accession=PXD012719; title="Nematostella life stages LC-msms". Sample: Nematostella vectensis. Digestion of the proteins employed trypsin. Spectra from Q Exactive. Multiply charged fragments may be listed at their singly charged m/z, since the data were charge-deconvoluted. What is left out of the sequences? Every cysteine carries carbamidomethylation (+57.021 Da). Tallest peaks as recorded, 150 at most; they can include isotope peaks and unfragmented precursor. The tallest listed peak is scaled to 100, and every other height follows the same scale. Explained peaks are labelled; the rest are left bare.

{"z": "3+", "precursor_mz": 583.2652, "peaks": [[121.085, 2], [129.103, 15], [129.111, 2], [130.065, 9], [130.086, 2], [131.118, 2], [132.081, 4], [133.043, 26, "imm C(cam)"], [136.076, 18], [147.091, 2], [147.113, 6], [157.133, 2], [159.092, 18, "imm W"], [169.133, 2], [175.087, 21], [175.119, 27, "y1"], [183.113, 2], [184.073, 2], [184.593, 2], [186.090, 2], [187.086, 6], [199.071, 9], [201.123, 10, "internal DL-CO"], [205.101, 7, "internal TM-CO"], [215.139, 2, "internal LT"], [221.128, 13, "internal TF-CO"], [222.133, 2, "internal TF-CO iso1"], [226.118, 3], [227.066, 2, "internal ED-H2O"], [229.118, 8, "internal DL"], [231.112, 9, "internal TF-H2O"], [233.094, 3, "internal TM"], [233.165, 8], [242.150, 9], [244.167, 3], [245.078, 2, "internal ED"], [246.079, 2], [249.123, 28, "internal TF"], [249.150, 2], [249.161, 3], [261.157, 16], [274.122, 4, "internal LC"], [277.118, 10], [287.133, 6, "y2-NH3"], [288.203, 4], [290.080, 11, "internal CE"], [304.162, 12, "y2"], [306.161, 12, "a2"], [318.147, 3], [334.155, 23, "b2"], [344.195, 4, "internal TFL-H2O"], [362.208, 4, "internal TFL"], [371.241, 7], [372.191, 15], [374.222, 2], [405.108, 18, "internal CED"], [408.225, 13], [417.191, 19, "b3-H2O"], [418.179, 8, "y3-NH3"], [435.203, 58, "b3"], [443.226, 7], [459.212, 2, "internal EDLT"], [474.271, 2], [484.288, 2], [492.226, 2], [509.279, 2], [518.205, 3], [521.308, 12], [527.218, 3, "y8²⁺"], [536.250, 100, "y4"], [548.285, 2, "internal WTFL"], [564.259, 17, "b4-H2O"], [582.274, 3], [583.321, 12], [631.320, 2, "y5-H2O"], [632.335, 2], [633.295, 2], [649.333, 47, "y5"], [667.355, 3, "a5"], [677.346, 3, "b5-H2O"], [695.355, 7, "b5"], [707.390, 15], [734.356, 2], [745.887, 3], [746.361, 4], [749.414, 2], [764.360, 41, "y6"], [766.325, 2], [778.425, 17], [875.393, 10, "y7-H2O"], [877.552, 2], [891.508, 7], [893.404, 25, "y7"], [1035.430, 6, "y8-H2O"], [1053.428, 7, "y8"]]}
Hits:
#1 FWTFLCEDLTMER - very strong, 99%
Mods: only the fixed ones; Elemental formula: C79H114N18O23S2; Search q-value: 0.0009; Measured neutral mass: 1746.774 Da; Stretches of unproven order: F1-W2, F4-L5, T10-M11